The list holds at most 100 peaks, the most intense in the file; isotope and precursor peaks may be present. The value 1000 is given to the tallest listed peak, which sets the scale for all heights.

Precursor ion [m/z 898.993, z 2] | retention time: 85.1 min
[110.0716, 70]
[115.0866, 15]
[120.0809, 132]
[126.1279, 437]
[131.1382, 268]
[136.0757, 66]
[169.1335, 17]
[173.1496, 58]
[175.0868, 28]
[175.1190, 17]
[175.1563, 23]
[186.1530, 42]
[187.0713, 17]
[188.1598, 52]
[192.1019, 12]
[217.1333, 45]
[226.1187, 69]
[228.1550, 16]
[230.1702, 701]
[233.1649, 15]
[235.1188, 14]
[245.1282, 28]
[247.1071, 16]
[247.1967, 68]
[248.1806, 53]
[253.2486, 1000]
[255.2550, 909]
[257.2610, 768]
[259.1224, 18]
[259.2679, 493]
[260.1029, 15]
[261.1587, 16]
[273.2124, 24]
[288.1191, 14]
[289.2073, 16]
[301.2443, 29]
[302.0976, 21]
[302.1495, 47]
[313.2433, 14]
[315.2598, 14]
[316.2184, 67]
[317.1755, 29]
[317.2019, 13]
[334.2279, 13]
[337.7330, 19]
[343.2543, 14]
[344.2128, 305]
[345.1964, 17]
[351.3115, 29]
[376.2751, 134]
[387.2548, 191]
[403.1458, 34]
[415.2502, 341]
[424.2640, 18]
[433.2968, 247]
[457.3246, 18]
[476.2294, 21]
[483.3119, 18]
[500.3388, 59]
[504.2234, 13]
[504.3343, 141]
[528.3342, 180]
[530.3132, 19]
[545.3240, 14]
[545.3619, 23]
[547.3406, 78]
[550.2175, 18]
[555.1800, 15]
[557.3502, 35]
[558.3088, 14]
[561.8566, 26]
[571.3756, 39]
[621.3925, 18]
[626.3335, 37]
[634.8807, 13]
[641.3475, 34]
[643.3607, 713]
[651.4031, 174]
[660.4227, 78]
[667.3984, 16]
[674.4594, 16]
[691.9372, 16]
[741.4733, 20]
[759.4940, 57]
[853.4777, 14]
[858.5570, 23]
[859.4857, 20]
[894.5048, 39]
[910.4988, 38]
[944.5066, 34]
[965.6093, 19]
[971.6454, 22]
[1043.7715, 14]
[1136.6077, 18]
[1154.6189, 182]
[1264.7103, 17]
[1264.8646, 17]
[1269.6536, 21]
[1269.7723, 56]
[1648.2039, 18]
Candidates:
* [TMT6plex]-NALDPFGW[Oxidation]FAGK[TMT6plex] 75%
Fragment ions:
y1: 376.2751
y2: 433.2968
y3: 504.3343
y4: 651.4031
y5: 853.4777
y6: 910.4988
y8: 1154.6189
y9: 1269.6536
b1: 344.2128
b2: 415.2502
b3: 528.3342
b4: 643.3607
b7: 944.5066
b4-17: 626.3335
a1: 316.2184
a2: 387.2548
a3: 500.3388
internal-PFG: 302.1495
internal-PFGW[Oxidation]: 504.2234
imm. F: 120.0809
intact tag: 230.1702
reporter: 126.1279
reporter: 131.1382

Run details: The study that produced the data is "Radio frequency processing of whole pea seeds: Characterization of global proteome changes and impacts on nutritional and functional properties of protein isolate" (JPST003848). The sample originates from Lathyrus oleraceus subsp. oleraceus. The sample: material: seed protein isolate. Protease: trypsin. The spectra were recorded on Q Exactive.